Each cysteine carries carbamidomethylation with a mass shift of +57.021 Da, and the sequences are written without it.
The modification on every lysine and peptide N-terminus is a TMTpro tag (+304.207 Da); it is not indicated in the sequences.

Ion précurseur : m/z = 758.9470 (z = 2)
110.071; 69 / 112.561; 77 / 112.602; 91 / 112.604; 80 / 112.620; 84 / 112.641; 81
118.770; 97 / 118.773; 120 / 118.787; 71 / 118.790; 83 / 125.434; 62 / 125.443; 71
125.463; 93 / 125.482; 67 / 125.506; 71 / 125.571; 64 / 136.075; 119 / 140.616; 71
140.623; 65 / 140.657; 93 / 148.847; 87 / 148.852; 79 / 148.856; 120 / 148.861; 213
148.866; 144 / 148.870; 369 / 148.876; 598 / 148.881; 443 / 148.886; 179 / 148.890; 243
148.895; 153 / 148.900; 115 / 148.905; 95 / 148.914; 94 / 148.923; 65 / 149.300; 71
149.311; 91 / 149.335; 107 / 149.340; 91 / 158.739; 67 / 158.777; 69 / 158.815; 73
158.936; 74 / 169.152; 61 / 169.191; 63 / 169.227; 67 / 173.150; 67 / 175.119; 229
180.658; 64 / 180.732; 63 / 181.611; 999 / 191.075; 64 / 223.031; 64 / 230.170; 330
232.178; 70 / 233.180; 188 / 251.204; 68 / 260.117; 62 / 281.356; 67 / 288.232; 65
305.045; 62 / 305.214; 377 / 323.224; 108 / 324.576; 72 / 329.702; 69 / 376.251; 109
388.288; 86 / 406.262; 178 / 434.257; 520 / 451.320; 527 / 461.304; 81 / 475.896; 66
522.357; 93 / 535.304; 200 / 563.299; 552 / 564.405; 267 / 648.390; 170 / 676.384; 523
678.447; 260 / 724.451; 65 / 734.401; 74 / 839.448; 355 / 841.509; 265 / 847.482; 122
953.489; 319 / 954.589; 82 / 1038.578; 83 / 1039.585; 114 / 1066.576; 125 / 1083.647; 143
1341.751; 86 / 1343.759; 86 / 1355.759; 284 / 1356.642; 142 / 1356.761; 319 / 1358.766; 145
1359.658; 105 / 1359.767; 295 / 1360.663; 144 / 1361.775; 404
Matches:
1) EEIYNLK	99%
Chemical formula: C57[13C]14H115N11[15N]4O20 | Calculated monoisotopic mass: 1515.8794 Da | Mass error: +0.0 ppm | Taxon: Homo sapiens | Observed mass: 1515.879 Da
Peaks accounted for:
  136.075 Imm-Y
  305.214 cleaved tag
  406.262 a1
  434.257 b1
  451.320 y1
  535.304 a2
  563.299 b2
  564.405 y2
  648.390 a3
  676.384 b3
  678.447 y3
  839.448 b4
  841.509 y4
  953.489 b5
  954.589 y5
  1038.578 a6
  1066.576 b6
  1083.647 y6

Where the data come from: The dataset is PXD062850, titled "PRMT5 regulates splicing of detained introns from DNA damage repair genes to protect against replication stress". The sample analysed here came from Homo sapiens. Experimental condition: material: Merkel cell carcinoma cells. enzyme=trypsin. Spectra were acquired by HCD fragmentation; the instrument was Orbitrap Eclipse.